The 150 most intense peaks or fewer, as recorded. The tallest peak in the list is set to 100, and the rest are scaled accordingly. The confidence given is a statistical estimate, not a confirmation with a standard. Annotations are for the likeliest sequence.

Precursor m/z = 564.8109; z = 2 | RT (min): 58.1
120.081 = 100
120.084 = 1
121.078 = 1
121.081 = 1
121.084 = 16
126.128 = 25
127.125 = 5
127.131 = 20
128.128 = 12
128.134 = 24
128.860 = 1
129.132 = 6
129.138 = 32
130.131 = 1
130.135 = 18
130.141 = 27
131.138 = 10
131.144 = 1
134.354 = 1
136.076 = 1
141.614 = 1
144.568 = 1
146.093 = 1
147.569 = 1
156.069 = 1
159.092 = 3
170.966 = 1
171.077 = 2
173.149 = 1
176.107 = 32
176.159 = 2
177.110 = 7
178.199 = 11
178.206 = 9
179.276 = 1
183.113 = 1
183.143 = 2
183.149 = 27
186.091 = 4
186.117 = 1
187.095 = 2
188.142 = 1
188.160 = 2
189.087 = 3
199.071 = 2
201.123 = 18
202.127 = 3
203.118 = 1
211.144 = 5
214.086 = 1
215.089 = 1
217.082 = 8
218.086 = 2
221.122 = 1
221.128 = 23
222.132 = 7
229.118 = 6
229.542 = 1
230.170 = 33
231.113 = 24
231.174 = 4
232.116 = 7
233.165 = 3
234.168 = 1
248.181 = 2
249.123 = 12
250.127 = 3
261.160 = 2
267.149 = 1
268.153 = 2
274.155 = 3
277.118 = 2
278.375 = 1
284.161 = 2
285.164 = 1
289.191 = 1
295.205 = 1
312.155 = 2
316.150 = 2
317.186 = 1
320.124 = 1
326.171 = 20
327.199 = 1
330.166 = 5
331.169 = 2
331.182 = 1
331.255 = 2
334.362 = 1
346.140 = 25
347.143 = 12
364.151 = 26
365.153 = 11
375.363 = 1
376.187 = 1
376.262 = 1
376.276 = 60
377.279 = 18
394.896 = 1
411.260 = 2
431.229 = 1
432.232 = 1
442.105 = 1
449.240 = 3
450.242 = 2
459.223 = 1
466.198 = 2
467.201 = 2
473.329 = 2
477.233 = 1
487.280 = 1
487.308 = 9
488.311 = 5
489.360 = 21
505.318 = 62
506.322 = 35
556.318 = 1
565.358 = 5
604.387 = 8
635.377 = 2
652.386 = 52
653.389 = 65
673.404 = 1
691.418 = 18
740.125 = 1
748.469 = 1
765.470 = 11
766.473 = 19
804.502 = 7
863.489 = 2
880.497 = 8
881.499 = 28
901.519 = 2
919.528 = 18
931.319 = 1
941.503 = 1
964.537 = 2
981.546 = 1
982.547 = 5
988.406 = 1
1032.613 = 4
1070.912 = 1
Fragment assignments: y1 +K[TMT6plex] 376.276; y2 +E 505.318; y3 +F 652.386; y4 +L 765.470; y5 +D 880.497; y6 +T 981.546; b2 +FT 249.123; b3 +D 364.151; b4 +L 477.233; y2-H2O 487.308; b2-H2O 231.113; b3-H2O 346.140; b4-H2O 459.223; a2 221.128; a4 449.240; int TD-CO 189.087; int TD-H2O 199.071; int DL-CO 201.123; int TD 217.082; int DL 229.118; int LF-CO 233.165; int LF 261.160; int FE 277.118; int TDL-H2O 312.155; int TDL 330.166; int DLF 376.187; Imm-F 120.081; intact tag 230.170; tag reporter 126.128; tag reporter 127.125; tag reporter 127.131; tag reporter 128.128; tag reporter 128.134; tag reporter 129.132; tag reporter 129.138; tag reporter 130.131; tag reporter 130.135; tag reporter 130.141; tag reporter 131.138; tag reporter 131.144; int DL-CO+i 202.127; int TD+i 218.086; a2+i 222.132; intact tag+i 231.174; b2-H2O+i 232.116; int LF-CO+i 234.168; b2+i 250.127; int TDL+i 331.169; b3-H2O+i 347.143; b3+i 365.153; y1+i 377.279; y2-H2O+i 488.311; y2+i 506.322
Peptide candidates:
  FTDLFEK[TMT6plex] (almost certain)
Modified residues: a TMT 6/10/11-plex tag on K7
Formula: C51[13C]4H82N9[15N]O15
Calculated mass: 1127.6066 Da
Precursor mass error: +0.6 ppm
Share of listed intensity explained: 66%
Bonds covered: 6 of 6
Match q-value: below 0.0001
From protein: Programmed cell death 6-interacting protein (Pdcd6ip, Q9WU78)
Residues: 351-357
Observed mass: 1127.607 Da
Order not fixed by the main ion series: none

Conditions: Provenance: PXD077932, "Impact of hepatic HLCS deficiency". The sample material stems from Mus musculus. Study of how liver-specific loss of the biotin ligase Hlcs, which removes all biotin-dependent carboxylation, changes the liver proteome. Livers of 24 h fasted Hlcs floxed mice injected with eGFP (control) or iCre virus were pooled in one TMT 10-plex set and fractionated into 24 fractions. The sample: run type: fraction series; material: liver; genotype: Hlcs floxed; time: 24 h fasted; tmt mix: eGFP-injected control and iCre-injected Hlcs liver knockout; fraction: 3. Protein digestion was performed with trypsin. These are HCD spectra acquired on Orbitrap Fusion Lumos.